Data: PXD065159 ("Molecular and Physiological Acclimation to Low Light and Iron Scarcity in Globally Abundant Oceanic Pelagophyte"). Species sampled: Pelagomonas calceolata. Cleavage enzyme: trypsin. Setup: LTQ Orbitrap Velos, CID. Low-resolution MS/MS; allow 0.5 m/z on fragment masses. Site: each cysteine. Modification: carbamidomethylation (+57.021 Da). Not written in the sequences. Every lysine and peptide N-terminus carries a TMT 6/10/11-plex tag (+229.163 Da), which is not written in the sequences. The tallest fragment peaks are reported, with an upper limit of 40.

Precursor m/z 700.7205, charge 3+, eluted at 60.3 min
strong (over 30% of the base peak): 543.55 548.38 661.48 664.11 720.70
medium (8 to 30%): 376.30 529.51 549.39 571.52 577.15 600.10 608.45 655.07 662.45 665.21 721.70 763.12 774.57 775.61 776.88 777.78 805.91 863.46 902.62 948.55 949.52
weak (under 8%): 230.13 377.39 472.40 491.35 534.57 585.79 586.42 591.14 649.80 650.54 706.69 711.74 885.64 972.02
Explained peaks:
- y1 +K, 376.30
- y2 +D, 491.35
- y3 +G, 548.38
- y4 +I, 661.48
- y5 +L, 774.57
- y6 +Q, 902.62
- y8²⁺ +HL, 577.15
- b8, 948.55
- b9²⁺ +H, 543.55
- b10²⁺ +L, 600.10
- b11²⁺ +Q, 664.11
- b12²⁺ +L, 720.70
- b13²⁺ +I, 776.88
- b14²⁺ +G, 805.91
- y6-NH3, 885.64
- b9-H2O²⁺, 534.57
- b11-H2O²⁺, 655.07
- y3 iso1, 549.39
- y4 iso1, 662.45
- y5 iso1, 775.61
- b8 iso1, 949.52
Top hit: FGEGGVGDHLQLIGDK, probability 99%
Modifications: only the fixed ones | Theoretical neutral mass: 2099.1417 Da | Mass error: -1.0 ppm | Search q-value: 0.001 | From protein: Bestrophin homolog (PECAL_6P18780, A0A8J2X4G4) | Position in protein: 460-475 | Observed mass: 2099.140 Da